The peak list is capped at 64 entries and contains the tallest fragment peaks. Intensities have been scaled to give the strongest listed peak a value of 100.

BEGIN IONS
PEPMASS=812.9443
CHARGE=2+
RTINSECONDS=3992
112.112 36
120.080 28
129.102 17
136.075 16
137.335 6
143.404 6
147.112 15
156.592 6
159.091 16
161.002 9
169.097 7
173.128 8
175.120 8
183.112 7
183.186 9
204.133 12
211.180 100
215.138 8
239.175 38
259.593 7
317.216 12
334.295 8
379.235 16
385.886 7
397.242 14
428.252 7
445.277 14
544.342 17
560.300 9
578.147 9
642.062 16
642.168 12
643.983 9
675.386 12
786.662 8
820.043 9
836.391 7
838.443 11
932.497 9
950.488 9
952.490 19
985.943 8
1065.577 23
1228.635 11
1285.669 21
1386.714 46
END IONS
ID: [Delta:H(2)C(2)]-VLTGYLNYMVQLGK
Chance of being right: 80%
Also possible: another sequence or form 20%
Observed mass: 1623.874 Da
Explained peaks:
* 147.11 = y1
* 204.13 = y2
* 317.22 = y3
* 445.28 = y4
* 544.34 = y5
* 675.39 = y6
* 838.44 = y7
* 952.49 = y8
* 1065.58 = y9
* 1228.64 = y10
* 1285.67 = y11
* 1386.71 = y12
* 239.18 = b2
* 397.24 = b4
* 560.30 = b5
* 950.49 = b8
* 129.10 = y1-H2O
* 428.25 = y4-NH3
* 379.24 = b4-H2O
* 932.50 = b8-H2O
* 211.18 = a2
* 215.14 = internal LT
* 136.08 = imm(Y)

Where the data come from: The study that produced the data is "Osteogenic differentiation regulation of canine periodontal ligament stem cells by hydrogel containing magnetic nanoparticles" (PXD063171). Organism: Canis lupus lupus. Experimental condition: material: periodontal ligament stem cells. Enzyme used for proteolysis: trypsin. For these measurements the instrument was Q Exactive.